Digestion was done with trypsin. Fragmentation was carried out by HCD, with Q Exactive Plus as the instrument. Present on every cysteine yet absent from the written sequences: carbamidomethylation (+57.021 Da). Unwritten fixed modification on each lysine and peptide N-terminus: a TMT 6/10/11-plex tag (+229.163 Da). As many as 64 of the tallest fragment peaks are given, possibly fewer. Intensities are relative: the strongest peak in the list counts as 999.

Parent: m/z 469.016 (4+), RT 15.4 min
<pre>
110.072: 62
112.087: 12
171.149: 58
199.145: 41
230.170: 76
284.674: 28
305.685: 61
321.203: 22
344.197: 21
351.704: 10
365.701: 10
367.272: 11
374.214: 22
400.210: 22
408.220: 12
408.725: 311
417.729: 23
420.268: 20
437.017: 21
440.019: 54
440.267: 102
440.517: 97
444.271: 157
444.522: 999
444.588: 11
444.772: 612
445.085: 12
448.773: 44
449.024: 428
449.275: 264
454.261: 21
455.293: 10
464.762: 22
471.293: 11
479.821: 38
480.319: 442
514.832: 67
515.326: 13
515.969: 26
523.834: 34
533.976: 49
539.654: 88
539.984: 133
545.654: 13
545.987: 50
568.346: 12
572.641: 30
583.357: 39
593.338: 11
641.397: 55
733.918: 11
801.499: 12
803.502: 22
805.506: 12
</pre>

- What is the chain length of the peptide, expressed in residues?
  Peptide length = 9 residues.

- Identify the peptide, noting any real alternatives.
  SHRHS[Phospho]PEKK, high

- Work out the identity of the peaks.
  110.072 → imm H
112.087 → imm R-NH3
230.170 → whole tag
305.685 → b3^2+
365.701 → b4-NH3^2+
367.272 → y2^2+
374.214 → b4^2+
408.725 → b5-H3PO4^2+
444.522 → prec-H3PO4^4+
444.772 → prec-H3PO4^4+ isotope
454.261 → b2
464.762 → prec-NH3^4+
480.319 → y4^2+
514.832 → y5-H3PO4^2+
583.357 → y6-H3PO4^2+
593.338 → b3-NH3

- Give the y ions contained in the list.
  y2 and y4.

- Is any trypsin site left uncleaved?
  2 (after R3 and K8).

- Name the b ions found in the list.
  b2, b3 and b4.

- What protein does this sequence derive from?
  Corepressor interacting with RBPJ 1 (Cir1, Q9DA19), residues 375 to 383.